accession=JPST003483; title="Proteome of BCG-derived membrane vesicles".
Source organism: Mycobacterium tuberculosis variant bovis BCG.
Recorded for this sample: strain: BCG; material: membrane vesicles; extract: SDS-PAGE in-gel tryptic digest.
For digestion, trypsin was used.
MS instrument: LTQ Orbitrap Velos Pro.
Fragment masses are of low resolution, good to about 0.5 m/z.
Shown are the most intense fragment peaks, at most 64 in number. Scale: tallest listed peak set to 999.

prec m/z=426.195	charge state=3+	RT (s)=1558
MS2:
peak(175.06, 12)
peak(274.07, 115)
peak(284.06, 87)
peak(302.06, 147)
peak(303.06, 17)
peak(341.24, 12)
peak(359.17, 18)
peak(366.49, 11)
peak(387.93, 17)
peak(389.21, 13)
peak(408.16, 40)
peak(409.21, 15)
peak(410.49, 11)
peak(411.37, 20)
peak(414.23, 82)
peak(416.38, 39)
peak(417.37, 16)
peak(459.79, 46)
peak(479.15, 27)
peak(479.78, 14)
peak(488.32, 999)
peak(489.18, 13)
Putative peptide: DWGSVEQYHR, confident
Calculated mass: 1275.5632 Da
Matched intensity: 82%
Organism: Mycobacterium tuberculosis
Observed mass: 1275.563 Da
Order taken from the database: D1-W2, V5-R10
Marked peaks:
- 416.38: y6 2+
- 459.79: y7 2+
- 488.32: y8 2+
- 302.06: b2
- 479.15: y8-H2O 2+
- 284.06: b2-H2O
- 274.07: a2